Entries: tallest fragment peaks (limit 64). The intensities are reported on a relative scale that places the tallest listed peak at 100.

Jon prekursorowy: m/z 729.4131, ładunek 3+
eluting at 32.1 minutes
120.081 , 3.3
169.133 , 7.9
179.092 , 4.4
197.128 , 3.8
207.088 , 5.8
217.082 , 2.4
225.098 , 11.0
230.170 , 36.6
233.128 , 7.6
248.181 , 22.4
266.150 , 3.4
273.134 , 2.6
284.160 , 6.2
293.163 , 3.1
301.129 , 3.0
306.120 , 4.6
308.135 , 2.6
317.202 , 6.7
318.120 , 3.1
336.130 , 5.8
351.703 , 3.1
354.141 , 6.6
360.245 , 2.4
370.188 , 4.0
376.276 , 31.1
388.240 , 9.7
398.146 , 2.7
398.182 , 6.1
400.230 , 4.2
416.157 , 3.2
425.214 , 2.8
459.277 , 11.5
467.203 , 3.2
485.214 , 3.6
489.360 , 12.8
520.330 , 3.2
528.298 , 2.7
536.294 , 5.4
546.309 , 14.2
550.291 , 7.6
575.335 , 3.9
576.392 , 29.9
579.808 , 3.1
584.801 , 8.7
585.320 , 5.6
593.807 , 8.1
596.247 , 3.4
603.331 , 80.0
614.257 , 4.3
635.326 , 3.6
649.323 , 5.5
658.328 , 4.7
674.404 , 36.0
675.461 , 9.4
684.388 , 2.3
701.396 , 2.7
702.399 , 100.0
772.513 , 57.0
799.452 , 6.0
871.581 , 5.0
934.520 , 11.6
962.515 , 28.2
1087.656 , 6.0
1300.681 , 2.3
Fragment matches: 376.276 -> y1; 489.360 -> y2; 576.392 -> y3; 675.461 -> y4; 772.513 -> y5; 871.581 -> y6; 1087.656 -> y8; 317.202 -> b1; 388.240 -> b2; 459.277 -> b3; 546.309 -> b4; 603.331 -> b5; 702.399 -> b6; 799.452 -> b7; 962.515 -> b8; 550.291 -> b9 2+; 593.807 -> b10 2+; 658.328 -> b11 2+; 528.298 -> b4-H2O; 585.320 -> b5-H2O; 684.388 -> b6-H2O; 584.801 -> b10-H2O 2+; 649.323 -> b11-H2O 2+; 360.245 -> a2; 575.335 -> a5; 674.404 -> a6; 934.520 -> a8; 169.133 -> internal VP-CO; 197.128 -> internal VP; 207.088 -> internal HS-H2O; 217.082 -> internal SE; 225.098 -> internal HS; 266.150 -> internal PVS-H2O; 273.134 -> internal YH-CO; 284.160 -> internal PVS; 301.129 -> internal YH; 336.130 -> internal HSE-H2O; 354.141 -> internal HSE; 398.182 -> internal PYH; 485.214 -> internal PYHS; 614.257 -> internal PYHSE; 230.170 -> intact tag
Peptide: [TMT6plex]-SAASGVPYHSEVPVSLK[TMT6plex] (0.99)
Molecular formula: C93[13C]8H162N22[15N]2O29; Precursor mass error: +1.2 ppm; Explained intensity: 86%; Source protein: Spectrin beta chain (Sptbn1, A6JQC5); Location: 2241-2257; Measured neutral mass: 2185.217 Da

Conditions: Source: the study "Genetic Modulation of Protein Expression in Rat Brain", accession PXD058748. Origin (species): Rattus norvegicus. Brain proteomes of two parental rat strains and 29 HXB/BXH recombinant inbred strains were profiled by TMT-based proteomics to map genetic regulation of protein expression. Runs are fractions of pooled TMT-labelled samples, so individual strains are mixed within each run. Conditions of this sample: material: whole brain. The sample was digested using trypsin. Which instrument and fragmentation? Orbitrap Fusion and HCD.